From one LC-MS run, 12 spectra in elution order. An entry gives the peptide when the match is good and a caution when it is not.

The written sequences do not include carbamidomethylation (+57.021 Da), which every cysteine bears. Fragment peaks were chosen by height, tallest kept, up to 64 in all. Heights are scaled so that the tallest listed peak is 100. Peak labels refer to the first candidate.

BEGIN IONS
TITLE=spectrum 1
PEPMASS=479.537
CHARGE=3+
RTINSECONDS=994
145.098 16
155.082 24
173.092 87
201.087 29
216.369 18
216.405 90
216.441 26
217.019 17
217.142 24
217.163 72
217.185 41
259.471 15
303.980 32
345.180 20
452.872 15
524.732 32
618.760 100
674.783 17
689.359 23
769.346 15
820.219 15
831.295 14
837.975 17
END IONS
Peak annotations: a2 (173.09), b2 (201.09), y6++ (345.18), y9++ (524.73), y11++ (618.76), y6 (689.36)
Ranking: {"AEGMDEDGEREAK": "75%"}
Neutral mass: 1435.589 Da

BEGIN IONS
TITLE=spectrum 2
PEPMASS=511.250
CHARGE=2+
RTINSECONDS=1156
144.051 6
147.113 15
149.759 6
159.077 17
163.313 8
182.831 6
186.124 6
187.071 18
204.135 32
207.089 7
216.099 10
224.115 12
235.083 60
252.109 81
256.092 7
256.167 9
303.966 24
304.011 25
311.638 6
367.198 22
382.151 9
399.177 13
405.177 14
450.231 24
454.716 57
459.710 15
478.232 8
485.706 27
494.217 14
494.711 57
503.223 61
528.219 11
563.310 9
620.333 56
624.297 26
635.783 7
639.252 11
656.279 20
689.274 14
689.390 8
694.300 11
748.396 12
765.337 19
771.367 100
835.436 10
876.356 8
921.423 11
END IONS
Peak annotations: a2 (159.08), b2 (187.07), b3-H2O (256.09), y4 (450.23), y5 (563.31), y6 (620.33), b7-NH3 (656.28), y7 (748.40), y8 (835.44)
Ranking: {"DASQGLTSSR": "95%"}
Intensity explained: 17%; Neutral mass: 1020.485 Da

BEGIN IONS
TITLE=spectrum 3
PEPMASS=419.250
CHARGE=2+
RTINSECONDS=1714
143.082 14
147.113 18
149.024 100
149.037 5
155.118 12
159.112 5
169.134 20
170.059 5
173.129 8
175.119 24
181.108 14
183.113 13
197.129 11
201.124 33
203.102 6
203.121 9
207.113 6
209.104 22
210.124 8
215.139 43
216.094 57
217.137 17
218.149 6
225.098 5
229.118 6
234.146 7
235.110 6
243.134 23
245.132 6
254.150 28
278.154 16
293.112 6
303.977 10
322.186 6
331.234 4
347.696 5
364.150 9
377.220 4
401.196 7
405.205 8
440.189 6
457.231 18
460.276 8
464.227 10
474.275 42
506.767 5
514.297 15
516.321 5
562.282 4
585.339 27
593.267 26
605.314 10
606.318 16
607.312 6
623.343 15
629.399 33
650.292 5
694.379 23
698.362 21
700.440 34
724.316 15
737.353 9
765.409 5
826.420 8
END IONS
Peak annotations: y1 (147.11), a2 (181.11), y2-NH3 (201.12), b2 (209.10), y2 (218.15), b3 (322.19), y5 (516.32), y6 (629.40), y7 (700.44)
Ranking: {"HAIVQAAK": "70%"}
Neutral mass: 836.485 Da

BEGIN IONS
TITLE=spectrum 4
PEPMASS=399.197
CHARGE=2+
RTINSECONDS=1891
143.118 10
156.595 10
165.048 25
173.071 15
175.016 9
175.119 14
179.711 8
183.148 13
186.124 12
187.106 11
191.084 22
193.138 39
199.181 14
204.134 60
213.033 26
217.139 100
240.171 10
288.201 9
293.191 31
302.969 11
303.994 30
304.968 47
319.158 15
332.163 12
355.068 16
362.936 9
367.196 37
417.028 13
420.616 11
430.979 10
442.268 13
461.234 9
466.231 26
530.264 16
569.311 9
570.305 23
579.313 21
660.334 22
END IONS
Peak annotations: y2-H2O (186.12), y2-NH3 (187.11), a2 (191.08), y2 (204.13), y3 (319.16), b3 (332.16), parent-CH4SO++ (367.20), y4 (466.23), b5-CH4SO (530.26), y5 (579.31)
Ranking: {"M(ox)AIFDGK": "80%"}
Neutral mass: 796.379 Da

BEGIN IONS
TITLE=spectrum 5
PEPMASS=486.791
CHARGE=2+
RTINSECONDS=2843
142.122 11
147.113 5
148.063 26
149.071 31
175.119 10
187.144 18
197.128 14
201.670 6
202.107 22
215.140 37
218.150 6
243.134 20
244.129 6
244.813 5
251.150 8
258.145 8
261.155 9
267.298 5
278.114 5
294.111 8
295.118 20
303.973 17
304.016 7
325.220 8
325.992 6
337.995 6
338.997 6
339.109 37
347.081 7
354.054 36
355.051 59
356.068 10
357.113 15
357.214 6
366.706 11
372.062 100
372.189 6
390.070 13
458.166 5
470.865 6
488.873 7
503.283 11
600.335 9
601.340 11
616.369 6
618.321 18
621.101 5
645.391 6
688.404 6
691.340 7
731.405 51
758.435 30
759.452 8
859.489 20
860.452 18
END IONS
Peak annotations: y1 (147.11), a2 (187.14), b2-H2O (197.13), b2 (215.14), y2-NH3 (244.13), y2 (261.16), b4 (357.21), y3-H2O (372.19), y4 (503.28), y5 (616.37), y7 (758.44), y8 (859.49)
Ranking: {"ITAALLENK": "90%"}
Intensity explained: 20%; Neutral mass: 971.567 Da

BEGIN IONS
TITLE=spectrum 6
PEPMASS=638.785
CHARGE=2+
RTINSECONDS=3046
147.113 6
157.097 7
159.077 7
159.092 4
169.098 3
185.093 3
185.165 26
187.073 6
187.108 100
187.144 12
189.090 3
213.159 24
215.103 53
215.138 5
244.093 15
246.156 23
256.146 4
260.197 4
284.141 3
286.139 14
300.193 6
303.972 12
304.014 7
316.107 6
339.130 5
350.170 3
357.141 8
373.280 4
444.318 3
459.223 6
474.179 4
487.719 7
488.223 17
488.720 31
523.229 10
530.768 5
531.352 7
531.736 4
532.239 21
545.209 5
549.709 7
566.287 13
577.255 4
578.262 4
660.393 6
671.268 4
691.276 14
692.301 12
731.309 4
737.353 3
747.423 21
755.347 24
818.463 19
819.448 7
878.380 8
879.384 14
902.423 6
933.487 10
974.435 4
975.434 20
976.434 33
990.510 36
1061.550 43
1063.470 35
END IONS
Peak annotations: a2 (159.08), b2 (187.07), y2 (316.11), b4-H2O (357.14), y4 (474.18), y5 (545.21), y7-H2O (737.35), y7 (755.35), y8 (902.42)
Ranking: {"DASTFPIAGTHC": "90%"}
Intensity explained: 8%; Neutral mass: 1275.555 Da
Probably co-isolated: DVAGDASESALLK (2+, m/z 638.33): y1 (147.11), b2 (215.10), y2 (260.20), b3 (286.14), y3 (373.28), y4 (444.32), y5 (531.35), y6 (660.39), y7 (747.42), y8 (818.46), y9 (933.49), y10 (990.51), y11 (1061.55)

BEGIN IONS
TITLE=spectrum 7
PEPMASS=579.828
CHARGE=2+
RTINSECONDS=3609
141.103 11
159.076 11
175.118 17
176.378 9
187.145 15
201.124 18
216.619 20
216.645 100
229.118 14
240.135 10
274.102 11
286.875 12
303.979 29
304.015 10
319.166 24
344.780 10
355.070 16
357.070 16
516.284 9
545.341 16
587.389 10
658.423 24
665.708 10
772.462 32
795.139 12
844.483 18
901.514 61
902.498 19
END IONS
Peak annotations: b2 (159.08), y1 (175.12), b3-H2O (240.14), y5 (587.39), y6 (658.42), y8 (844.48), y9 (901.51)
Ranking: {"GTVGGEALLSVR": "98%"}
Intensity explained: 27%; Neutral mass: 1157.641 Da

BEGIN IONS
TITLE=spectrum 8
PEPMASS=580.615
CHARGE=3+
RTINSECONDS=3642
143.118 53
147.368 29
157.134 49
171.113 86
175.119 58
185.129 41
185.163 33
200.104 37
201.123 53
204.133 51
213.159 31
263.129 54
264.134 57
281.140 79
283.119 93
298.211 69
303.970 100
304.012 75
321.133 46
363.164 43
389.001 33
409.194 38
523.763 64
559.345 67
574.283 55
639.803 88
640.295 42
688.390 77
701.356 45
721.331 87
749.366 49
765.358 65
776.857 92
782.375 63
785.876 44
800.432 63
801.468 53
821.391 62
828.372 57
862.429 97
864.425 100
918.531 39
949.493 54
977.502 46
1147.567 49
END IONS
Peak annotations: a2 (143.12), b2 (171.11), int. AQY (363.16), y10++ (574.28), y11++ (639.80), y12++ (721.33), y13-NH3++ (776.86), y7 (862.43), y10 (1147.57)
Ranking: {"VAQYMADVLEDSRDK": "70%"}
Neutral mass: 1738.823 Da
Probably co-isolated: ALIVDQLSM(ox)R (2+, m/z 581.32): y1 (175.12), b2 (185.13), b3 (298.21), y6 (765.36), y7 (864.43), y8 (977.50)

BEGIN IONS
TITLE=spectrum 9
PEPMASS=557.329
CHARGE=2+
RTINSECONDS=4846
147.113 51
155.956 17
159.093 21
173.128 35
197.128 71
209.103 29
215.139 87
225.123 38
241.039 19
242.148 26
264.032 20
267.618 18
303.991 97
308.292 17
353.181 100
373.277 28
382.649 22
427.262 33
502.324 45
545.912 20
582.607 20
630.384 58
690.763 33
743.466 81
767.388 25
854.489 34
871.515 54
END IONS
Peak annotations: y1 (147.11), a2 (215.14), b2-H2O (225.12), int. LQ (242.15), b3-H2O (353.18), y3 (373.28), y7-H2O++ (427.26), y4 (502.32), y5 (630.38), y6 (743.47), y7-NH3 (854.49), y7 (871.52)
Ranking: {"ELQLQELIK": "98%"}
Intensity explained: 58%; Neutral mass: 1112.643 Da

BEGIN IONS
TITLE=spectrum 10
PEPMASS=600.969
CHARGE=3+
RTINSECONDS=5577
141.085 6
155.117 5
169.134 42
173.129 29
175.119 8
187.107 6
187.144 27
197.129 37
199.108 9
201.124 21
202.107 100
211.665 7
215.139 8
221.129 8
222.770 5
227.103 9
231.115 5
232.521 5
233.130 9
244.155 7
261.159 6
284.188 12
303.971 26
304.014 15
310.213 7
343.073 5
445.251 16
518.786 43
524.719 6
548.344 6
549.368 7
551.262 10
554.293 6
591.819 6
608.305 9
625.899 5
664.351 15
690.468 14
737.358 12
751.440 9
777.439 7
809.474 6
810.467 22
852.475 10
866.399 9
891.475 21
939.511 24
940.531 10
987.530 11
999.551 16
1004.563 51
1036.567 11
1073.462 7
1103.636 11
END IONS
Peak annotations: a2 (173.13), y1 (175.12), b2 (201.12), y4 (445.25), y6 (737.36), y7 (866.40)
Ranking: {"ISQFLQFAEEYGVNR": "90%"}
Intensity explained: 12%; Neutral mass: 1799.885 Da

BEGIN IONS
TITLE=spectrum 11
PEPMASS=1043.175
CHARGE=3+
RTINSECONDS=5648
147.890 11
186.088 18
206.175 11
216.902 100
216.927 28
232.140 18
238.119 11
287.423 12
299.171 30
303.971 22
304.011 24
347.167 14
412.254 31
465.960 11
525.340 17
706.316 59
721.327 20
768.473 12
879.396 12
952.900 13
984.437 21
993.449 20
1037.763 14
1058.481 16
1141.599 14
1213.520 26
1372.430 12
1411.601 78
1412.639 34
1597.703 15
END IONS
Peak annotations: nothing assigned
Ranking: unidentified
Neutral mass: 3126.503 Da

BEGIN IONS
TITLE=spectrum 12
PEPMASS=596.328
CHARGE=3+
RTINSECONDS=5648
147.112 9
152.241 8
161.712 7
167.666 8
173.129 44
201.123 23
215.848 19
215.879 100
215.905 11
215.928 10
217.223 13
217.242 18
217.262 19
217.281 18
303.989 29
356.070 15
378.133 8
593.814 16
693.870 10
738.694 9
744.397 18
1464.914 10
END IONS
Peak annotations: a2 (173.13), b2 (201.12), y10++ (593.81), y12++ (693.87), y13++ (744.40)
Ranking: {"SLVTSLGLEDHVTFLR": "90%"}
Intensity explained: 26%; Neutral mass: 1785.962 Da

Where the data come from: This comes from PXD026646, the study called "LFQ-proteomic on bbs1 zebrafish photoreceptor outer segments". The sample analysed here came from Danio rerio. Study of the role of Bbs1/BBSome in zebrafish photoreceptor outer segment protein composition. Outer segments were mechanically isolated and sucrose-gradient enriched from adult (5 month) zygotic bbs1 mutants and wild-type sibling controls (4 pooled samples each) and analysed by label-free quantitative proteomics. Conditions of this sample: material: photoreceptor outer segments (retina); genotype: bbs1 knockout; time: adult, 5 months; extract: sucrose gradient enriched outer segments. Digestion enzyme: trypsin. The fragmentation method was HCD, and the measurements were made on Q Exactive HF.